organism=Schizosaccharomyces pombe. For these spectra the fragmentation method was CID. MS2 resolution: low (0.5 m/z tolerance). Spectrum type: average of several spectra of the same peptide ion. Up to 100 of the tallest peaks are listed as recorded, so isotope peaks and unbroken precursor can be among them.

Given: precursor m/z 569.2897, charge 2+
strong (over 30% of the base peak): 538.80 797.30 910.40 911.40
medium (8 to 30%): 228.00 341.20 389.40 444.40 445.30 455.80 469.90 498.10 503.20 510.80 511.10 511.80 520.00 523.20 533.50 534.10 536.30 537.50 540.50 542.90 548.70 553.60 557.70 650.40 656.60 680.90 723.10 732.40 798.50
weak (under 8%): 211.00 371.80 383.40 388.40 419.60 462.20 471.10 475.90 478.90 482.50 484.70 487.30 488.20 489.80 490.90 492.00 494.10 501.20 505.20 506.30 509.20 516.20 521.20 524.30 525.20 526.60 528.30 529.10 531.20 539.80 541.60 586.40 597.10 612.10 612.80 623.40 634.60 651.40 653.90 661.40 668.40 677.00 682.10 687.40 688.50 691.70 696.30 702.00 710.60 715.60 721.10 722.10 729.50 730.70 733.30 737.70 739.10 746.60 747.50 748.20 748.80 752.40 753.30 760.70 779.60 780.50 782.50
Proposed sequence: VQLFM[+15.9949]DNVR (confidence 99%)
Modified residues: oxidation on M5
Elemental formula: C49H80N14O15S
Calculated mass: 1136.5648 Da
Bonds covered: 5 of 8
Protein match: mRNA-capping enzyme subunit beta (pct1, Q9P6Q6)
Stretches of unproven order: D6-R9
Fragment matches: 211.00 b2-NH3, 228.00 b2, 341.20 b3, 455.80 y7 2+, 488.20 b4, 503.20 y4, 520.00 y8 2+, 797.30 y6, 910.40 y7, 911.40 y7 iso1